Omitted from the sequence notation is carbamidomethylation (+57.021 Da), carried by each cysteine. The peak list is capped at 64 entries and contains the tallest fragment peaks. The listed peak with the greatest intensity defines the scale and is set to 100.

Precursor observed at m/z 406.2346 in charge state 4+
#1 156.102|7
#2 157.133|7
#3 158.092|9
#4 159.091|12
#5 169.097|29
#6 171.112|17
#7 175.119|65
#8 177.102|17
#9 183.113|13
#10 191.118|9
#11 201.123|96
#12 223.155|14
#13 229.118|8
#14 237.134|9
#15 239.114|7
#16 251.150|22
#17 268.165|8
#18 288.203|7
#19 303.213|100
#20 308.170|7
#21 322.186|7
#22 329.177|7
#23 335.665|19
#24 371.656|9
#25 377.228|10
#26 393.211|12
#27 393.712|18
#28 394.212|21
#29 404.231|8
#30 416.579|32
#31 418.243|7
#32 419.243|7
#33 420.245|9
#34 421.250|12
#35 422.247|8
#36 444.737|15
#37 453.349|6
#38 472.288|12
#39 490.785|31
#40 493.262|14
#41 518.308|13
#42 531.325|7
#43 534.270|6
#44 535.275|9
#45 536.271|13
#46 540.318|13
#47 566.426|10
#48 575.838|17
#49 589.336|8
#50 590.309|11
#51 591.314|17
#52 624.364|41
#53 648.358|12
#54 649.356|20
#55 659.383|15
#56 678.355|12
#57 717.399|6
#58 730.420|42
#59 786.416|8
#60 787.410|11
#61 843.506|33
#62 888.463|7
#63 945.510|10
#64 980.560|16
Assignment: IGGFPAVHLAQLDKR (confidence 99%)
Formula: C74H120N22O19; Theoretical neutral mass: 1620.9100 Da; Share of listed intensity explained: 61%; Backbone bonds with an ion: 12 of 14; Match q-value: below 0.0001; Source protein: THUMP domain-containing protein (SPOA0322, Q5LKQ9); Location: 66-80; Species: Ruegeria pomeroyi; Precursor neutral mass: 1620.909 Da; Order not shown by the fragments: I1-G2, G3-F4
Fragment matches: y2 (303.213) | int. LD-28 (201.123) | y1 (175.119) | y6 (730.420) | y11^2 (624.364) | y7 (843.506) | y11^3 (416.579) | y8^2 (490.785) | int. PA (169.097) | int. HL (251.150) | b2 (171.112) | y10^2 (575.838) | y8 (980.560) | y5 (659.383) | int. HL-28 (223.155) | y9^2 (540.318) | int. PAVHL (518.308) | int. VH (237.134) | y1-17 (158.092) | int. PAV (268.165) | int. LD (229.118) | y4 (531.325) | int. AVH (308.170) | y3 (418.243) | int. HLA (322.186) | y13-18^2 (717.399)

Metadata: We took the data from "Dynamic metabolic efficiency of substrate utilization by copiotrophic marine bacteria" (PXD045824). The study covers Alteromonas macleodii and Ruegeria pomeroyi DSS-3. Proteolysis: trypsin. Tandem mass spectra were obtained on Orbitrap Fusion.